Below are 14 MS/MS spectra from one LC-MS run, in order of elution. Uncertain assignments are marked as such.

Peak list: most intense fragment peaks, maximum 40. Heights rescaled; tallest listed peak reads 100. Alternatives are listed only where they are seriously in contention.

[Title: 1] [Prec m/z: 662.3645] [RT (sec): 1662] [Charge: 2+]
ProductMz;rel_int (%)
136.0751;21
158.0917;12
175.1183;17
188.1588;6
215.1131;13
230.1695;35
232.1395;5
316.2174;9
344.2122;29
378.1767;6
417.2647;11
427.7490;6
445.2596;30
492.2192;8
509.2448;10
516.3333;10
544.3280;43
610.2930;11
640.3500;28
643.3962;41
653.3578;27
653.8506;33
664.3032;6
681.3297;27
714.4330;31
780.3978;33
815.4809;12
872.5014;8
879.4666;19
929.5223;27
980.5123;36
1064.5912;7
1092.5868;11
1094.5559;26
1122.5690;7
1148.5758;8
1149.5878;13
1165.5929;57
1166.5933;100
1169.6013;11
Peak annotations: y1 175.1183; y2 232.1395; y5 509.2448; y6 610.2930; y7 681.3297; y8 780.3978; y9 879.4666; y10 980.5123; b1 344.2122; b2 445.2596; b3 544.3280; b4 643.3962; b5 714.4330; b6 815.4809; b7 872.5014; b8 929.5223; b9 1092.5868; y1-NH3 158.0917; y2-NH3 215.1131; y3-NH3 378.1767; y5-NH3 492.2192; y7-NH3 664.3032; a1 316.2174; a2 417.2647; a3 516.3333; a9 1064.5912; prec-H2O++ 653.3578; prec-NH3++ 653.8506; imm. Y 136.0751; intact tag 230.1695
Best match: [TMT6plex]-NTVVATGGYGR (0.99)
Modifications: a TMT 6/10/11-plex tag on the N-terminus; Monoisotopic mass: 1322.7146 Da; Mass error: -0.1 ppm; Bond coverage: 10 of 10

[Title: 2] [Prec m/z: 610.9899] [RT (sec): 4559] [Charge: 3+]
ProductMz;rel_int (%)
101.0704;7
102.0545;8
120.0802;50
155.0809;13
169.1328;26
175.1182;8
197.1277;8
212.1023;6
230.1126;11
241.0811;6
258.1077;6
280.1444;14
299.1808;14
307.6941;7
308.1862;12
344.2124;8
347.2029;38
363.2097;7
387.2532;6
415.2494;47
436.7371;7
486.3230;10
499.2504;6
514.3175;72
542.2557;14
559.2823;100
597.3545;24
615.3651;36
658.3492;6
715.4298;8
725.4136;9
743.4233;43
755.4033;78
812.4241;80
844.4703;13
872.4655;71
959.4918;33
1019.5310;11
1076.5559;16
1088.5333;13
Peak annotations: y1 175.1182; y3 347.2029; y5 559.2823; y5++ 280.1444; y6 658.3492; y7 755.4033; y8 812.4241; y9 959.4918; y10 1088.5333; b1 344.2124; b2 415.2494; b3 514.3175; b4 615.3651; b5 743.4233; b6 872.4655; b7 1019.5310; b8 1076.5559; y5-NH3 542.2557; b4-H2O 597.3545; b5-H2O 725.4136; a2 387.2532; a3 486.3230; a5 715.4298; a6 844.4703; internal GP 155.0809; internal PV-CO 169.1328; internal PV 197.1277; internal TQ-H2O 212.1023; internal TQ 230.1126; internal QE 258.1077; imm. Q 101.0704; imm. E 102.0545; imm. F 120.0802
Best match: [TMT6plex]-NAVTQEFGPVPDTAR (0.99)
Modifications: a TMT 6/10/11-plex tag on the N-terminus; Monoisotopic mass: 1829.9475 Da; Mass error: +0.2 ppm; Bond coverage: 12 of 14

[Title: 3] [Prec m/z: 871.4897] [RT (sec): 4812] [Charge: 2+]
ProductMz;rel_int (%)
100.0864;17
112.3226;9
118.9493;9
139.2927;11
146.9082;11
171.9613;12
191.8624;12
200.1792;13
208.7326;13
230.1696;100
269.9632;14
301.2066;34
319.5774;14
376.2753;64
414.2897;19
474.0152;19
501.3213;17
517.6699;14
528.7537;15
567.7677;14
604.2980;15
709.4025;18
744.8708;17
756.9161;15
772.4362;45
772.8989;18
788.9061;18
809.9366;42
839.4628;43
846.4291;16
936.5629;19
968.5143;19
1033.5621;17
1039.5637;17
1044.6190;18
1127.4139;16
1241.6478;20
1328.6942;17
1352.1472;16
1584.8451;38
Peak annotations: y1 376.2753; y4 709.4025; y7 968.5143; y8 1039.5637; y10 1241.6478; y11 1328.6942; b1 301.2066; b2 414.2897; b3 501.3213; b9 1033.5621; intact tag 230.1696
Best match: [TMT6plex]-ALSTTASTAAFDK[TMT6plex] (0.99)
Modifications: a TMT 6/10/11-plex tag on the N-terminus and a TMT 6/10/11-plex tag on K13; Monoisotopic mass: 1740.9664 Da; Mass error: -0.9 ppm; Bond coverage: 7 of 12

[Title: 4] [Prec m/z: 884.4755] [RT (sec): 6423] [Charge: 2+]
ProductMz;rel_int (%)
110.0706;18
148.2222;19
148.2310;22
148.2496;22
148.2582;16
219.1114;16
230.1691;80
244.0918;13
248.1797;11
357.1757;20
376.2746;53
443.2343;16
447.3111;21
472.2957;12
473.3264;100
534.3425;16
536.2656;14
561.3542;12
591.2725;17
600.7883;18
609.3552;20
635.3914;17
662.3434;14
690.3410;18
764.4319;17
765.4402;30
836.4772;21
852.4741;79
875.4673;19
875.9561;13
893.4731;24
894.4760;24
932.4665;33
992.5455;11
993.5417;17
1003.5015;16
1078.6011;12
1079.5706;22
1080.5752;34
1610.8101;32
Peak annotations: y1 376.2746; y2 447.3111; y3 561.3542; y5 765.4402; y6 836.4772; y8 1078.6011; b3 591.2725; b4 690.3410; b6 932.4665; b7 1003.5015; a4 662.3434; prec-H2O++ 875.4673; prec-NH3++ 875.9561; intact tag 230.1691
Best match: [TMT6plex]-SNC[Carbamidomethyl]VLEAFGNAK[TMT6plex] (0.99)
Modifications: a TMT 6/10/11-plex tag on the N-terminus, carbamidomethylation on C3 and a TMT 6/10/11-plex tag on K12; Monoisotopic mass: 1766.9391 Da; Mass error: -1.5 ppm; Bond coverage: 7 of 11

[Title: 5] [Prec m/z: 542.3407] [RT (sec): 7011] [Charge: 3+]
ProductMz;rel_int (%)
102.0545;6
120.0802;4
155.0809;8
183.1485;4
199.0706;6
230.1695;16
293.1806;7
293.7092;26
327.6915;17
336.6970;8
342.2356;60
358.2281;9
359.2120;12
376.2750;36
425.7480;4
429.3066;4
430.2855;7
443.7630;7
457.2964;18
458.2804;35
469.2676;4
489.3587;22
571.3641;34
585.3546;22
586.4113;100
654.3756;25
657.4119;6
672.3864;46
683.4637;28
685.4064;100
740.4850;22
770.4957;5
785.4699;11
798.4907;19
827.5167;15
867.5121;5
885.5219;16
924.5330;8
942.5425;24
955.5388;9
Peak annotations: y1 376.2750; y2 489.3587; y3 586.4113; y3++ 293.7092; y4 683.4637; y4++ 342.2356; y5 740.4850; y6 827.5167; b1 359.2120; b2 458.2804; b3 571.3641; b4 685.4064; b5 798.4907; b6 885.5219; b7 942.5425; b6-H2O 867.5121; b7-H2O 924.5330; a2 430.2855; a4 657.4119; a5 770.4957; internal GP 155.0809; imm. E 102.0545; intact tag 230.1695
Best match: [TMT6plex]-EVLNISGPPLK[TMT6plex] (0.99)
Modifications: a TMT 6/10/11-plex tag on the N-terminus and a TMT 6/10/11-plex tag on K11; Monoisotopic mass: 1623.9965 Da; Mass error: +2.3 ppm; Bond coverage: 10 of 10

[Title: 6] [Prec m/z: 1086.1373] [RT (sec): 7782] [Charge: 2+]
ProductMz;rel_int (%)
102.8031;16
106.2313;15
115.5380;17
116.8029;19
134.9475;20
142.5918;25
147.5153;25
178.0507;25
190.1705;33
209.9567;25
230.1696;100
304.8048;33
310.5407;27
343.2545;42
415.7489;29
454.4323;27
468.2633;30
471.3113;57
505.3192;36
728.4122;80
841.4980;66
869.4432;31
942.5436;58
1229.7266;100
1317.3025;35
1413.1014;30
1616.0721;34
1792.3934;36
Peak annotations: y2 505.3192; y9 1229.7266; b1 343.2545; b2 471.3113; b4 728.4122; b5 841.4980; b6 942.5436; intact tag 230.1696
Best match: [TMT6plex]-IQEQLTPSQIVSLEK[TMT6plex] (0.90)
Modifications: a TMT 6/10/11-plex tag on the N-terminus and a TMT 6/10/11-plex tag on K15; Monoisotopic mass: 2170.2615 Da; Mass error: -0.7 ppm; Bond coverage: 6 of 14

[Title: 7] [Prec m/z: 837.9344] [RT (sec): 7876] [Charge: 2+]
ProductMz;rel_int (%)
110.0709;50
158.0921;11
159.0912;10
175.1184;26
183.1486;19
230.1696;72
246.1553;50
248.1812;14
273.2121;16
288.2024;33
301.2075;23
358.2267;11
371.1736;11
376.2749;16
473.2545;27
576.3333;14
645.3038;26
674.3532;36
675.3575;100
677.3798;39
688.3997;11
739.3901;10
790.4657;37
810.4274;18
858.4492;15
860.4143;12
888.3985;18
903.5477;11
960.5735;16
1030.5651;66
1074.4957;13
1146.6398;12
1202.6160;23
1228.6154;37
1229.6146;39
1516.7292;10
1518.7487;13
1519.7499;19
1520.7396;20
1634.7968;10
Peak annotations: y1 175.1184; y2 288.2024; y6 688.3997; y9 1030.5651; y11 1202.6160; b1 301.2075; b2 358.2267; b3 473.2545; b5 645.3038; b7 888.3985; b9 1074.4957; y1-NH3 158.0921; a1 273.2121; imm. W 159.0912; intact tag 230.1696
Best match: [TMT6plex]-AGDGDGWVSLAELR (0.99)
Modifications: a TMT 6/10/11-plex tag on the N-terminus; Monoisotopic mass: 1673.8576 Da; Mass error: -2.0 ppm; Bond coverage: 9 of 13
Probably mixed in: [TMT6plex]-AAGFTILGANHPIC[Carbamidomethyl]PVMLGDAR [z=3] - y2 246.1553; b4 576.3333; b5 677.3798; b6 790.4657; y8 858.4492; b7 903.5477; b8 960.5735; y11 1228.6154

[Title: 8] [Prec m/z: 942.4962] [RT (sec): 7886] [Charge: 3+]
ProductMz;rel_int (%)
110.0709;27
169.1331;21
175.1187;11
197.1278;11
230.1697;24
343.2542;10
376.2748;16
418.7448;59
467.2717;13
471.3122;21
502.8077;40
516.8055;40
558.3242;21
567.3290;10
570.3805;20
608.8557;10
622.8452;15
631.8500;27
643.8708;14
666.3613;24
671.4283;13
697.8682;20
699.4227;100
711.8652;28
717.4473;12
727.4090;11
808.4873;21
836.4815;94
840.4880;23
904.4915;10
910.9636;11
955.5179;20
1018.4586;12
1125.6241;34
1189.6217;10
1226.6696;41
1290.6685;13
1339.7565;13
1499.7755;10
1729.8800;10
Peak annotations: y1 175.1187; y7 904.4915; y10 1189.6217; y11 1290.6685; b1 343.2542; b2 471.3122; b3 570.3805; b4 699.4227; b5 836.4815; b5++ 418.7448; b6++ 467.2717; b7++ 516.8055; b8++ 567.3290; b9++ 631.8500; b10++ 711.8652; y6-CH4SO 727.4090; y7-CH4SO 840.4880; y8-CH4SO 955.5179; y10-CH4SO 1125.6241; y11-CH4SO 1226.6696; y12-CH4SO 1339.7565; y15-CH4SO 1729.8800; b8-H2O++ 558.3242; b9-H2O++ 622.8452; a4 671.4283; a5 808.4873; internal PV-CO 169.1331; internal PV 197.1278; imm. H 110.0709; intact tag 230.1697
Best match: [TMT6plex]-LQVEHPVTEC[Carbamidomethyl]ITGLDLVQEM[Oxidation]IR (0.99)
Modifications: a TMT 6/10/11-plex tag on the N-terminus, carbamidomethylation on C10 and oxidation on M20; Monoisotopic mass: 2824.4666 Da; Mass error: +0.1 ppm; Bond coverage: 14 of 21

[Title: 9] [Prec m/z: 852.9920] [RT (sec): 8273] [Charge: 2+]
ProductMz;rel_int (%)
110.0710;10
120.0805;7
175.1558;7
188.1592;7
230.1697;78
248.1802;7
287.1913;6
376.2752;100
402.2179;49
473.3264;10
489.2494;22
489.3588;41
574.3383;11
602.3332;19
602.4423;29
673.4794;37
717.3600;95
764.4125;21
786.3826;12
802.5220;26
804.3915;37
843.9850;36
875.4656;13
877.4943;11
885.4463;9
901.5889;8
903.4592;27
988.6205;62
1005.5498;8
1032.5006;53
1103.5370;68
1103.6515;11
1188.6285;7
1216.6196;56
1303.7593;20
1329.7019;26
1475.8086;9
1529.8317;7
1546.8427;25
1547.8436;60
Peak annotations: y1 376.2752; y2 489.3588; y3 602.4423; y4 673.4794; y5 802.5220; y6 901.5889; y7 988.6205; y8 1103.6515; y10 1303.7593; b1 287.1913; b2 402.2179; b3 489.2494; b4 602.3332; b5 717.3600; b6 804.3915; b7 903.4592; b8 1032.5006; b9 1103.5370; b10 1216.6196; b11 1329.7019; b6-H2O 786.3826; b7-H2O 885.4463; a4 574.3383; a7 875.4656; a10 1188.6285; prec-H2O++ 843.9850; intact tag 230.1697
Best match: [TMT6plex]-GDSLDSVEALIK[TMT6plex] (0.50) or [TMT6plex]-GDSLDSVEALLK[TMT6plex] (0.50)
Mass alone cannot separate the I and L versions.

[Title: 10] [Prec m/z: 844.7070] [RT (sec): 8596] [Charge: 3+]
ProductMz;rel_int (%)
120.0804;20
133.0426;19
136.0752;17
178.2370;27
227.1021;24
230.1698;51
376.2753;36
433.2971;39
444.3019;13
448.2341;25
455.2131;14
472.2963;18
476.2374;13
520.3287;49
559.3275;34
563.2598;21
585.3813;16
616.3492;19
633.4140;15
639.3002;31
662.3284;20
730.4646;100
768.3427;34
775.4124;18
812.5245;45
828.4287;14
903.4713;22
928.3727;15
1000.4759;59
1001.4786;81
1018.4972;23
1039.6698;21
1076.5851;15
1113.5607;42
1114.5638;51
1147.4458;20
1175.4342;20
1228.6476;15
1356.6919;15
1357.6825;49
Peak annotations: y3 448.2341; y4 563.2598; y5 662.3284; y6 775.4124; y7 903.4713; y8 1018.4972; y11 1357.6825; b2 476.2374; b3 639.3002; b4 768.3427; b5 928.3727; b7 1175.4342; y8-NH3 1001.4786; y9-H2O 1113.5607; y9-NH3 1114.5638; a7 1147.4458; internal PE 227.1021; internal PELD 455.2131; imm. C(cam) 133.0426; imm. Y 136.0752; intact tag 230.1698
Best match: [TMT6plex]-DMYEC[Carbamidomethyl]SC[Carbamidomethyl]PELDQLVDIC[Carbamidomethyl]R (0.99)
Modifications: a TMT 6/10/11-plex tag on the N-terminus, carbamidomethylation on C5, carbamidomethylation on C7 and carbamidomethylation on C17; Monoisotopic mass: 2531.1004 Da; Mass error: -0.5 ppm; Bond coverage: 11 of 17

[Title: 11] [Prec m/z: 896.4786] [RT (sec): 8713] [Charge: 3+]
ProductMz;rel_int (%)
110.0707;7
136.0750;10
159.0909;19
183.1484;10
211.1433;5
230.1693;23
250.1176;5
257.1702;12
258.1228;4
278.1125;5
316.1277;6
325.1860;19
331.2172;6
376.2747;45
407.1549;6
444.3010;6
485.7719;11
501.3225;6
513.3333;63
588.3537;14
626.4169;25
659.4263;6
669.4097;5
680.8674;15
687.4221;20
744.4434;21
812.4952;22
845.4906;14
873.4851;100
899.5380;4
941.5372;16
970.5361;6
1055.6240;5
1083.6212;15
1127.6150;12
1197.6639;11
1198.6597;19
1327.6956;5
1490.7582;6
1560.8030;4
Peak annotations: y1 376.2747; y2 513.3333; y2++ 257.1702; y3 626.4169; y4 812.4952; y5 941.5372; y6 1127.6150; y7 1198.6597; y8 1327.6956; y9 1490.7582; b1 331.2172; b2 444.3010; b3 501.3225; b4 588.3537; b5 687.4221; b6 744.4434; b7 873.4851; b8 970.5361; b9 1083.6212; b10 1197.6639; b13 1560.8030; b5-H2O 669.4097; a5 659.4263; a7 845.4906; a9 1055.6240; internal PI-CO 183.1484; internal PI 211.1433; internal NY-CO 250.1176; internal AW 258.1228; internal NY 278.1125; internal WE 316.1277; internal PIN 325.1860; internal NYE 407.1549; imm. H 110.0707; imm. Y 136.0750; imm. W 159.0909; intact tag 230.1693
Best match: [TMT6plex]-TLGSVGEPINYEAWEWLHK[TMT6plex] (0.99)
Modifications: a TMT 6/10/11-plex tag on the N-terminus and a TMT 6/10/11-plex tag on K19; Monoisotopic mass: 2686.4161 Da; Mass error: -0.8 ppm; Bond coverage: 18 of 18

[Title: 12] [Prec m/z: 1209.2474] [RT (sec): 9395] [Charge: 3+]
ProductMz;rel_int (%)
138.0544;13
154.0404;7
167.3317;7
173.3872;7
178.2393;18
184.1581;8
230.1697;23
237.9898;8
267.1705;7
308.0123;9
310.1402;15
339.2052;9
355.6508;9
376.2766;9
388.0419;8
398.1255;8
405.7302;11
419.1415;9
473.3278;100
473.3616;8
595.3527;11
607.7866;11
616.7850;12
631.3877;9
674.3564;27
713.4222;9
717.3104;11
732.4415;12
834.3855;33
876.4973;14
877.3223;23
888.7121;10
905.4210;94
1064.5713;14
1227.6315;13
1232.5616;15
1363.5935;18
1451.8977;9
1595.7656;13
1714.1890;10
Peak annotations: y1 376.2766; y2 473.3278; y4 631.3877; y5 732.4415; y7 876.4973; y9 1064.5713; y10 1227.6315; b4 674.3564; b5 834.3855; b6 905.4210; b9 1232.5616; b10 1363.5935; internal SSED 419.1415; intact tag 230.1697
Best match: [TMT6plex]-EDTVC[Carbamidomethyl]APETMSSEDMLFLLYTSGSTGTPK[TMT6plex] (0.90)
Modifications: a TMT 6/10/11-plex tag on the N-terminus, carbamidomethylation on C5 and a TMT 6/10/11-plex tag on K29; Monoisotopic mass: 3624.7291 Da; Mass error: -2.4 ppm; Bond coverage: 12 of 28

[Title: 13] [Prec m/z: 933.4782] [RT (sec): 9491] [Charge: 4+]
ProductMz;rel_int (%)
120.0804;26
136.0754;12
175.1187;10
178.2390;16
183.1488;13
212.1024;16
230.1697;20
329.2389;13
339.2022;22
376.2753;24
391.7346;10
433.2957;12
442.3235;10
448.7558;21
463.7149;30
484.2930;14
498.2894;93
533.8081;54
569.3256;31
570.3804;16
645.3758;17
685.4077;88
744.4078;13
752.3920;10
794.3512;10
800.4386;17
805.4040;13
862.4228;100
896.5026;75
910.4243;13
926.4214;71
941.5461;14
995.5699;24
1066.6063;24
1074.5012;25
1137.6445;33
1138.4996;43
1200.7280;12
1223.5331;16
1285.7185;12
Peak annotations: y1 175.1187; y8 926.4214; y8++ 463.7149; y10 1138.4996; b1 329.2389; b2 442.3235; b3 570.3804; b4 685.4077; b6 896.5026; b7 995.5699; b8 1066.6063; b9 1137.6445; y8-CH4SO 862.4228; y10-CH4SO 1074.5012; internal PN 212.1024; internal PIQ 339.2022; imm. F 120.0804; imm. Y 136.0754; intact tag 230.1697
Best match: [TMT6plex]-VLQDPNVAAFMVEPIQGEAGVVVPDPGYM[Oxidation]MGVR (0.45) or [TMT6plex]-VLQDPNVAAFMVEPIQGEAGVVVPDPGYMM[Oxidation]GVR (0.45)
These differ only in where the modification sits.

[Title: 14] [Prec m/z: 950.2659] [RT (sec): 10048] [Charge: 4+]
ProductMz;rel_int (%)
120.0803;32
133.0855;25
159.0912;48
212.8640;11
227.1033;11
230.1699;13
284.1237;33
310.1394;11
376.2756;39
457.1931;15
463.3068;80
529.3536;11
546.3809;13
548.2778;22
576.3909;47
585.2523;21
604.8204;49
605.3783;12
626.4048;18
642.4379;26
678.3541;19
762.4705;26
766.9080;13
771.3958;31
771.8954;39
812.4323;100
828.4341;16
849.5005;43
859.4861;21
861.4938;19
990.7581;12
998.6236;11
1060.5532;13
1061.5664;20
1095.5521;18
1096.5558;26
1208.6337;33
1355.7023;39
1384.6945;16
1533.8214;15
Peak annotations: y1 376.2756; y2 463.3068; y3 576.3909; y4 762.4705; y5 849.5005; y11++ 766.9080; b6 812.4323; b9 1095.5521; b10 1208.6337; b11 1355.7023; internal EP 227.1033; internal PEG 284.1237; internal PTEE 457.1931; internal PTEEQ 585.2523; imm. F 120.0803; imm. W 159.0912; intact tag 230.1699
Best match: [TMT6plex]-GGEEPLPEGLFWLLVTGQIPTEEQVSWLSK[TMT6plex] (0.90)
Modifications: a TMT 6/10/11-plex tag on the N-terminus and a TMT 6/10/11-plex tag on K30; Monoisotopic mass: 3797.0333 Da; Mass error: +0.3 ppm; Bond coverage: 10 of 29

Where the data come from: The origin of the sample is Felis catus. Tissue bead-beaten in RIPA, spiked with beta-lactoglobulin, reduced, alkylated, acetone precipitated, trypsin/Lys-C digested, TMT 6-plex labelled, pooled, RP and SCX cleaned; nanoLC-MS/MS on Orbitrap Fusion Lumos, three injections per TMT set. Recorded for this sample: material: kidney cortex. Enzyme: trypsin. MS used: Orbitrap Fusion Lumos.